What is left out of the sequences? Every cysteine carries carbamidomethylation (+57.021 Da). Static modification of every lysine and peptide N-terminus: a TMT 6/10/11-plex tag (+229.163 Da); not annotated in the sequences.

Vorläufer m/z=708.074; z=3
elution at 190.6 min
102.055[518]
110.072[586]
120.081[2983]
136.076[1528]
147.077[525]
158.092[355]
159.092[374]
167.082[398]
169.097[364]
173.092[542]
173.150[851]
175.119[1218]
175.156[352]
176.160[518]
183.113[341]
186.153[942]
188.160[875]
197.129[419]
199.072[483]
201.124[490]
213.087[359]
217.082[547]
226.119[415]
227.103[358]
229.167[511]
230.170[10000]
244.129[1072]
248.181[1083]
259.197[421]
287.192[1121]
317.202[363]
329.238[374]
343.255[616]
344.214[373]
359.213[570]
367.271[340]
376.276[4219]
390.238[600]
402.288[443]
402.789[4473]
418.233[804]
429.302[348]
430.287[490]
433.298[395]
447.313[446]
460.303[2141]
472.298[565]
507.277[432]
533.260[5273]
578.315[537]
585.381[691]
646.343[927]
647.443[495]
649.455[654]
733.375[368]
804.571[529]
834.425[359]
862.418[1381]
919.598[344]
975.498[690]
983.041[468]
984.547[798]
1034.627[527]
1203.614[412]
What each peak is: 230.170 intact tag, 533.260 b3, 402.789 y3²⁺, 376.276 y1, 460.303 y4²⁺, 862.418 b6, 287.192 b1, 646.343 b4, 418.233 b2, 975.498 b7, 390.238 a2, 804.571 y3, 1034.627 y5, 102.055 immonium E, 259.197 a1, 1203.614 b9, 733.375 b5, 834.425 a6, 919.598 y4, 367.271 y2²⁺
Ranking:
1) GMDISELIDDAKK - very strong
Modified residues: only the fixed ones | Chemical formula: C84[13C]12H163N18[15N]3O29S | Monoisotopic mass: 2121.1960 Da | Bonds covered: 12 of 12 | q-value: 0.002 | Neutral mass: 2121.200 Da | Specificity: one end was not made by the enzyme | Residues whose order the peaks leave open: none

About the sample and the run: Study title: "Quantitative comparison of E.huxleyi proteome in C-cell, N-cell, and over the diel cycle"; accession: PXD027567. Sample from Emiliania huxleyi. The enzyme used for digestion was trypsin. Instrument: Q Exactive HF; fragmentation: HCD.